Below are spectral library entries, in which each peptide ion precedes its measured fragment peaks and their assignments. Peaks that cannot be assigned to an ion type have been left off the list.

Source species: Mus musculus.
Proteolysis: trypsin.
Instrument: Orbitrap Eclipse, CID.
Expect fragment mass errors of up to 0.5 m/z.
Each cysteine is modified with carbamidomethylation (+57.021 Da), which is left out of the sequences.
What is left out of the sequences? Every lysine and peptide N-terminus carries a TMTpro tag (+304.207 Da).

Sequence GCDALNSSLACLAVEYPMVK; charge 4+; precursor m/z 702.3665
933.84:100 (b15 2+)
451.39:88 (y1)
389.94:88 (y4 2+)
819.72:86 (b13 2+)
778.60:84 (y4)
869.29:80 (b14 2+)
1015.31:73 (b16 2+)
757.70:43 (y10 2+)
792.98:42 (y11 2+)
471.56:40 (y5 2+)
550.48:32 (y2)
621.11:27 (y8 2+)
779.57:26 (y4 13C)
784.31:26 (b12 2+ or y11-H2O 2+)
585.61:23 (y7 2+)
677.44:21 (y9 2+)
924.73:20 (b15-H2O 2+ or y5-NH3)
647.82:19 (b10 2+)
821.45:17 (b5)
936.65:17 (y14 2+)
681.59:16 (y3)
893.31:16 (y13 2+)
727.52:16 (b11 2+)
941.55:9 (y5)
468.51:9 (b6 2+)
849.36:9 (y12 2+)
452.28:8 (y1 13C)
1091.53:8 (b8-H2O)
637.24:7 (b3)
708.42:7 (b4)
551.55:7 (y2 13C)
935.46:7 (b6)
1063.71:6 (b17 2+)
822.48:6 (b5 13C)
942.53:5 (y5 13C)
1070.65:4 (y6)
682.48:3 (y3 13C)
1129.18:3 (b18 2+)
Chance of being right: 99%

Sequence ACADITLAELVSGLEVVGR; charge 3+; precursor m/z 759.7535
1023.92:100 (b17 2+)
731.71:80 (b11 2+)
974.46:58 (b16 2+)
729.55:48 (y7)
625.66:46 (b9 2+)
775.27:30 (b12 2+)
924.79:29 (b15 2+)
560.96:27 (b8 2+)
730.46:24 (y7 13C)
816.53:22 (y8)
859.99:22 (b14 2+)
681.82:21 (b10 2+)
915.57:16 (y9)
559.35:15 (y5)
430.35:15 (y4)
525.61:14 (b7 2+)
232.11:10 (y2)
672.52:10 (y6)
1052.55:9 (b18 2+)
331.22:9 (y3)
916.56:7 (y9 13C)
862.54:5 (y17-H2O 2+)
1049.62:5 (b7)
835.40:5 (b5)
673.54:4 (y6 13C)
1249.69:4 (b9)
936.48:3 (b6)
918.58:3 (b6-H2O)
803.72:3 (b13 2+)
799.46:3 (y8-NH3)
1050.49:3 (b7 13C)
722.37:3 (b4)
836.35:3 (b5 13C)
798.60:2 (y8-H2O)
1120.60:2 (b8)
937.50:2 (b6 13C)
431.38:2 (y4 13C)
1461.86:2 (b11)
919.49:1 (b6-H2O 13C)
Chance of being right: 99%